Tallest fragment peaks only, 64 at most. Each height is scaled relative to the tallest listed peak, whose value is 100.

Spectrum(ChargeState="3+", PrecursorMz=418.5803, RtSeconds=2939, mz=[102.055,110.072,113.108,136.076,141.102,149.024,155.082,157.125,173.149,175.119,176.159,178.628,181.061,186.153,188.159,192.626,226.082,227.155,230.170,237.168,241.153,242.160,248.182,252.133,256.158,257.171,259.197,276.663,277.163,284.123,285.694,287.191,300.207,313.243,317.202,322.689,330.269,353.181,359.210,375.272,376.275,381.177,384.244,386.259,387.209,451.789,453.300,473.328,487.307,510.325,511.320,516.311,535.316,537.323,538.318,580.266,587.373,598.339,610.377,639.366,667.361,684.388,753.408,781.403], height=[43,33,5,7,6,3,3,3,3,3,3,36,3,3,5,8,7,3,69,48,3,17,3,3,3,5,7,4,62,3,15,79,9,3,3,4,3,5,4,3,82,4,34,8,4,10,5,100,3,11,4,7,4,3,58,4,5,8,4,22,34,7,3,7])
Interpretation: (+229.16)-GPPGENPK(+229.16) (confidence 99%)
Mods: a TMT 6/10/11-plex tag on the N-terminus and a TMT 6/10/11-plex tag on K8
Chemical formula: C50[13C]8H94N12[15N]2O16
Theoretical neutral mass: 1252.7181 Da
Mass error: +0.7 ppm
Explained intensity: 64%
Bond coverage: 6 of 7
Species: Canis lupus
Measured neutral mass: 1252.719 Da
Fragment ions: 473.328 -> y2 | 376.275 -> y1 | 287.191 -> b1 | 230.170 -> whole tag | 538.318 -> b4 | 237.168 -> y2^2 | 102.055 -> immonium E | 384.244 -> b2 | 667.361 -> b5 | 639.366 -> a5 | 510.325 -> a4 | 781.403 -> b6 | 259.197 -> a1 | 587.373 -> y3 | 453.300 -> a3 | 381.177 -> internal PPGE | 252.133 -> internal PPG | 284.123 -> internal PGE | 155.082 -> internal PG | 753.408 -> a6

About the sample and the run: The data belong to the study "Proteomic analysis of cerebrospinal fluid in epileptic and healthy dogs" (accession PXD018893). The sample originates from Canis lupus familiaris. Proteolysis: trypsin. The measurements were made on Q Exactive Plus.